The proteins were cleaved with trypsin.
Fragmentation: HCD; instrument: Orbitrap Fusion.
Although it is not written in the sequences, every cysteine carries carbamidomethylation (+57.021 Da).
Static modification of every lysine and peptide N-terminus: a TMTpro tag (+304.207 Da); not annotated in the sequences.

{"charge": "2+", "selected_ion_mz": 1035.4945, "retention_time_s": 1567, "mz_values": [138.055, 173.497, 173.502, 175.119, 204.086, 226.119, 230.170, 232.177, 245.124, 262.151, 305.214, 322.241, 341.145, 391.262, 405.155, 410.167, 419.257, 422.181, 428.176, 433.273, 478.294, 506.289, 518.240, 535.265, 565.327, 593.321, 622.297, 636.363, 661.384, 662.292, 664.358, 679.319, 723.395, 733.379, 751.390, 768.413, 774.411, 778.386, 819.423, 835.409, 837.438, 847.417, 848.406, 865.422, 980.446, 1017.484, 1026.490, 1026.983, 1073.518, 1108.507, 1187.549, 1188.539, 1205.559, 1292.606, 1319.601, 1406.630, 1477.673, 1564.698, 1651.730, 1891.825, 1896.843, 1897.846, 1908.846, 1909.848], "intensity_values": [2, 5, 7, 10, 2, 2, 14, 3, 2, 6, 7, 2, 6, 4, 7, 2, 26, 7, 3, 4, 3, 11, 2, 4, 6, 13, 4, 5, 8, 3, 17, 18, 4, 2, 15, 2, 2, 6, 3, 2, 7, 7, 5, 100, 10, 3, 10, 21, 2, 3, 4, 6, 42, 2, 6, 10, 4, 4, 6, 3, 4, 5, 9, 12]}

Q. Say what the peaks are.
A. 175.119 y1; 262.151 y2; 422.181 y3; 535.265 y4; 622.297 y5; 679.319 y6; 778.386 y7; 980.446 y9; 1108.507 y10; 1319.601 y12; 1406.630 y13; 1477.673 y14; 1564.698 y15; 1651.730 y16; 419.257 b1; 506.289 b2; 593.321 b3; 664.358 b4; 751.390 b5; 1292.606 b10; 245.124 y2-NH3; 405.155 y3-NH3; 518.240 y4-NH3; 662.292 y6-NH3; 733.379 b5-H2O; 847.417 b6-H2O; 848.406 b6-NH3; 1073.518 b8-NH3; 1188.539 b9-NH3; 391.262 a1; 478.294 a2; 565.327 a3; 636.363 a4; 723.395 a5; 1026.490 parent-H2O++; 1026.983 parent-NH3++; 226.119 internal PQ; 341.145 internal PQD; 428.176 internal PQDS; 305.214 intact tag

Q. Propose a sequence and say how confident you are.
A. NSSASNPQDSVGSLCSR (0.95) or NSSASNPQSDVGSLCSR (0.05)

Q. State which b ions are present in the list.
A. b1, b2, b3, b4, b5 and b10.

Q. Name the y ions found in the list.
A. y1, y2, y3, y4, y5, y6, y7, y9, y10, y12, y13, y14, y15 and y16.